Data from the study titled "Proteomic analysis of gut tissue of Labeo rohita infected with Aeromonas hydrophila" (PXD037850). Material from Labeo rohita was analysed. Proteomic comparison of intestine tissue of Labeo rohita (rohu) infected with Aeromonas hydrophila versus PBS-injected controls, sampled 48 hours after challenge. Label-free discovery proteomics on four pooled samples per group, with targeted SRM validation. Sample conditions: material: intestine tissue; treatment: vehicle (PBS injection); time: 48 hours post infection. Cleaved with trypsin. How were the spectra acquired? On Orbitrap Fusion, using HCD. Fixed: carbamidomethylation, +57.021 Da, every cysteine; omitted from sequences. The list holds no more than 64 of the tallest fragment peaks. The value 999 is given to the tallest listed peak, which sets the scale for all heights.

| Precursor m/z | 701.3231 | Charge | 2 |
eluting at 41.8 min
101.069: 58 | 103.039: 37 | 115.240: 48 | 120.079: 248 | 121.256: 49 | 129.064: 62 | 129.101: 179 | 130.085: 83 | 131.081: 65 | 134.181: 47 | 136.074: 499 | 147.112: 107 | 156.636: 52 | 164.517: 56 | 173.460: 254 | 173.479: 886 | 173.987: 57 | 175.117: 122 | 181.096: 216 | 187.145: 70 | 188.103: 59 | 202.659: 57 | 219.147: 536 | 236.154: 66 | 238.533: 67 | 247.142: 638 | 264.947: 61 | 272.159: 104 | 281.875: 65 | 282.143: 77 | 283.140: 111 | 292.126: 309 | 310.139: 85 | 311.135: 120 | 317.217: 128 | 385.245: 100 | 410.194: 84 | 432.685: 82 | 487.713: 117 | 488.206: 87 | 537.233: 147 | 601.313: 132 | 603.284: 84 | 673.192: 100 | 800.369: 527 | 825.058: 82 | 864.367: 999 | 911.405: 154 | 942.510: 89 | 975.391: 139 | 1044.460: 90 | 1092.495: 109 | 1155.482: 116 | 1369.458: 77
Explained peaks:
mz,ion
101.069,imm. Q
120.079,imm. F
129.101,y1-18
130.085,y1-17
136.074,imm. Y
147.112,y1
219.147,a2
247.142,b2
283.140,int(FY-28)
292.126,int(YQ)
311.135,int(FY)
432.685,y8^2+
487.713,y9-18^2+
488.206,y9-17^2+
537.233,y5
800.369,y8-64
864.367,y8
975.391,y9-17
1155.482,y10
Best match: VFYQPTEGGEM(ox)K - high, 90%
Monoisotopic mass: 1400.6282 Da | Share of listed intensity explained: 57% | Bond coverage: 4 of 11 | Neutral mass: 1400.632 Da | Order not shown by the fragments: V1-F2, Y3-Q4, P5-E7, G8-M11